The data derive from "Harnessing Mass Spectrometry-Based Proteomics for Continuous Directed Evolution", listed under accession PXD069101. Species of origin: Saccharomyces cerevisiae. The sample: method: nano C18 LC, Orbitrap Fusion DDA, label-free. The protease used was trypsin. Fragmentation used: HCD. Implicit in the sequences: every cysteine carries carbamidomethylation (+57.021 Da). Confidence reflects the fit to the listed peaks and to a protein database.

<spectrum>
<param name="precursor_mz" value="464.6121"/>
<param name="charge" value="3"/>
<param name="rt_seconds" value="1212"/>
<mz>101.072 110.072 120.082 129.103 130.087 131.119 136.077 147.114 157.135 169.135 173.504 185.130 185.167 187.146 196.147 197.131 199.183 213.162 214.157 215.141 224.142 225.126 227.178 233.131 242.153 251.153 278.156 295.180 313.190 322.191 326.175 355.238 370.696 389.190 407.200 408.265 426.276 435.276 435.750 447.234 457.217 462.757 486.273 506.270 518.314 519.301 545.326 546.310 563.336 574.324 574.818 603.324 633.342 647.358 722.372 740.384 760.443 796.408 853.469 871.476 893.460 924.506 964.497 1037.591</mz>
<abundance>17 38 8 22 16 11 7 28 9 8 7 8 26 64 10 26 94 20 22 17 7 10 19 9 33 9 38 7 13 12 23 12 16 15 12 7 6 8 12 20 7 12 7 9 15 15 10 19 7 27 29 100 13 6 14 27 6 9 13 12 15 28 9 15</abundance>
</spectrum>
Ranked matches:
1) LLQLALHPVEMK (99%)
Modifications: none; Molecular formula: C64H110N16O16S; Error: +9.9 ppm; Intensity explained: 68%; Bond coverage: 10 of 11; Organism: Saccharomyces cerevisiae; Neutral mass: 1390.814 Da; Order not fixed by the main ion series: none
Peaks accounted for: 101.07 -> imm(Q), 110.07 -> imm(H), 129.10 -> y1-H2O, 130.09 -> y1-NH3, 147.11 -> y1, 157.14 -> internal LA-CO, 169.14 -> internal PV-CO, 185.13 -> internal LA, 197.13 -> internal PV, 199.18 -> a2, 214.16 -> internal LQ-CO, 227.18 -> b2, 242.15 -> internal LQ, 251.15 -> internal LH, 278.16 -> y2, 313.19 -> internal QLA, 322.19 -> internal ALH, 326.18 -> internal PVE, 355.24 -> b3, 370.70 -> y6²⁺, 389.19 -> y3-H2O, 407.20 -> y3, 426.28 -> internal LQLA, 435.28 -> internal LALH, 457.22 -> internal PVEM, 462.76 -> y8²⁺, 506.27 -> y4, 519.30 -> y9²⁺, 574.32 -> y10-H2O²⁺, 574.82 -> y10-NH3²⁺, 603.32 -> y5, 722.37 -> y6-H2O, 740.38 -> y6, 853.47 -> y7, 924.51 -> y8, 1037.59 -> y9
Another precursor seems to contribute: TLVIAPYFTTHK (3+), giving 215.14 -> b2, 486.27 -> y4, 633.34 -> y5, 796.41 -> y6, 893.46 -> y7, 964.50 -> y8